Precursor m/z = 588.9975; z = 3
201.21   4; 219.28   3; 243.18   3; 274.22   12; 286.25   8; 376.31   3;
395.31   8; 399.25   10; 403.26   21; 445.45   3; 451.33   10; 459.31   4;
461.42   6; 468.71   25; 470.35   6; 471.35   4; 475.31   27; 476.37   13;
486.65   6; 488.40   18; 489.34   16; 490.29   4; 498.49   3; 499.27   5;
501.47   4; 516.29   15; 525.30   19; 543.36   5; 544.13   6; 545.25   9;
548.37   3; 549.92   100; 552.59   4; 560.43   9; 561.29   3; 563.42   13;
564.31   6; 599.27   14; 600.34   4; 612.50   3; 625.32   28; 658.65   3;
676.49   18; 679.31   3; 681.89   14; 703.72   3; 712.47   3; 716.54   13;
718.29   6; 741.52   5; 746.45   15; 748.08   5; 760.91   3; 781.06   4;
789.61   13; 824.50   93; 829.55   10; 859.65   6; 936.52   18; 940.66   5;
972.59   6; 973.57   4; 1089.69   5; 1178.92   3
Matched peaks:
274.22,y2+
395.31,b5++
403.26,y3+
459.31,b2-NH3+
468.71,b6++
516.29,y4+
525.30,b7++
545.25,y9++ or b3-H2O+
563.42,b3+
564.31,b3+ 13C
625.32,b9++
676.49,b4+
681.89,b10++
716.54,y6+
746.45,b11++
789.61,b5+
824.50,b12++
829.55,y7+
936.52,b6+
1089.69,y9+
Candidate: [+304.2054]-GNSIIM[+15.9949]LEALERV (99%)
Modifications: an iTRAQ 8-plex tag on the N-terminus and oxidation on M6 | Chemical formula: C69[13C]7H133N20[15N]O24S | Share of listed intensity explained: 49% | Order not shown by the fragments: G1-S3, E8-A9

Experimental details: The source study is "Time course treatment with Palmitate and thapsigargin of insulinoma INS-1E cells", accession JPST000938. Taxonomy: Rattus rattus. Experimental condition: material: INS-1E insulinoma cells; strain: INS-1E. The digestion used trypsin. Instrument: LTQ Orbitrap Velos (fragmentation by CID). Fragment masses are of low resolution, good to about 0.5 m/z.